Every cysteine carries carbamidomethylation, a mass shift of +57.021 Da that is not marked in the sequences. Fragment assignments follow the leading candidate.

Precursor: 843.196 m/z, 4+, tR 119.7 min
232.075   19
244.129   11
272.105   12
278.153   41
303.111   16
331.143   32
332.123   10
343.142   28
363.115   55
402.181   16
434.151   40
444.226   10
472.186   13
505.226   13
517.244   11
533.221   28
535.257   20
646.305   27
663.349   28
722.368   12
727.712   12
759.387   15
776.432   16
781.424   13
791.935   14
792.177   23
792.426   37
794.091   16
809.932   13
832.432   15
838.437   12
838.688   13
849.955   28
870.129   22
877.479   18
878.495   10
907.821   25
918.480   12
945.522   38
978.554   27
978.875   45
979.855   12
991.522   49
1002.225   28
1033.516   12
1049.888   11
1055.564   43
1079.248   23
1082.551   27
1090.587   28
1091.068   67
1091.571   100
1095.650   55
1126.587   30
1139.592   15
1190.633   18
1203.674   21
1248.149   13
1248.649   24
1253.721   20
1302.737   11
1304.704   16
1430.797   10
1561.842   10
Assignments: 278.153 -> y2, 535.257 -> y4, 663.349 -> y5, 363.115 -> b3, 434.151 -> b4, 533.221 -> b5, 646.305 -> b6, 759.387 -> b7, 517.244 -> y4-H2O, 505.226 -> a5, 838.437 -> p-H2O++++, 838.688 -> p-NH3++++
Peptide: MACAVLLLDKAPTFHHM[Oxidation]QVLVNTVKQEMK with an M+1 precursor
Match confidence: moderate, 75%
Other candidates: another sequence or form [very weak, 25%]
Measured neutral mass: 3368.755 Da (M+1 peak)

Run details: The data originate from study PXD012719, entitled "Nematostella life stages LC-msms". The analysed material came from Nematostella vectensis. Eggs dejellied with cysteine; lysis in 8 M urea/ammonium bicarbonate, DTT/iodoacetamide, trypsin digestion, C18 StageTip desalting; nanoUHPLC 180-min gradient on 50 cm PepMap C18, Q Exactive Plus, data-dependent top-15 HCD. For digestion, trypsin was used. Fragmentation technique: HCD.